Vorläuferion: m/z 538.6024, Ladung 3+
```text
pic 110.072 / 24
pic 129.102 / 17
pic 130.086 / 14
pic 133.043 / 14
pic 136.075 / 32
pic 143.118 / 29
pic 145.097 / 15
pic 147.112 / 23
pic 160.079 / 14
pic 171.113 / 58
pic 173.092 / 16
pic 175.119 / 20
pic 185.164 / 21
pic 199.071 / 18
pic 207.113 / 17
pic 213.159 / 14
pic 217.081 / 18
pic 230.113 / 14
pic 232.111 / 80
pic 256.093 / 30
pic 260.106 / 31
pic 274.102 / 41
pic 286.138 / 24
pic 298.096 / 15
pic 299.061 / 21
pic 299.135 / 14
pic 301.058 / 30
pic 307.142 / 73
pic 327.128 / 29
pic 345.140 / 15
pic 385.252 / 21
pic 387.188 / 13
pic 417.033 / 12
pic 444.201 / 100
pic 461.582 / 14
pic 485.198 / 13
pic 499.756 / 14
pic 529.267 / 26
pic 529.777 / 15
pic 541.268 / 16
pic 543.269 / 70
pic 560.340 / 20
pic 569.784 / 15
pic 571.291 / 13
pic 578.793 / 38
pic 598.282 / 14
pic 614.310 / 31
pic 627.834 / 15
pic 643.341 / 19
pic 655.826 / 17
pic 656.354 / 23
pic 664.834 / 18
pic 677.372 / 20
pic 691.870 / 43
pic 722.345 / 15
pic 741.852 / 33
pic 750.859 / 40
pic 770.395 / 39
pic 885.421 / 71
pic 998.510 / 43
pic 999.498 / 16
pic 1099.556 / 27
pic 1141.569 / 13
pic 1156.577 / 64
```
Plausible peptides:
1. IGDTAGTLDNIVHC[Carbamidomethyl]K: 99%
Modified residues: carbamidomethylation on C14
Theoretical neutral mass: 1612.7879 Da
Mass error: -1.6 ppm
Cleavages seen: 14 of 14
Measured neutral mass: 1612.785 Da
Order not fixed by the main ion series: none
Explained peaks: immonium H 110.072, y1-H2O 129.102, y1-NH3 130.086, immonium C(cam) 133.043, a2 143.118, internal TA-CO 145.097, y1 147.112, b2 171.113, internal TA 173.092, internal IV-CO 185.164, internal DT-H2O 199.071, internal IV 213.159, internal DT 217.081, internal TAG 230.113, internal GDT-H2O 256.093, internal GDT 274.102, b3 286.138, internal HC[Carbamidomethyl] 298.096, y2 307.142, internal GDTA 345.140, b4 387.188, y3 444.201, y8²⁺ 499.756, y9-H2O²⁺ 541.268, y4 543.269, y10-H2O²⁺ 569.784, y10²⁺ 578.793, b7-H2O 598.282, y11²⁺ 614.310, y12-H2O²⁺ 655.826, y5 656.354, y12²⁺ 664.834, y13²⁺ 722.345, y14-H2O²⁺ 741.852, y14²⁺ 750.859, y6 770.395, y7 885.421, y8 998.510, y9 1099.556, y10 1156.577

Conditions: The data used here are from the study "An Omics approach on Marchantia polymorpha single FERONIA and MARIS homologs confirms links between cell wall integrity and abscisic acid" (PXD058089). The sample derives from Marchantia polymorpha. Conditions of this sample: run type: fraction series; material: thallus with rhizoids; pooled conditions: Tak-1, Tak-2, Mpfer-1, Mpmri-1; extract: strong cation exchange fractionation; fraction: SCX fraction 8. Proteins were proteolysed with trypsin. For these measurements the instrument was Q Exactive Plus and fragmentation was done by HCD.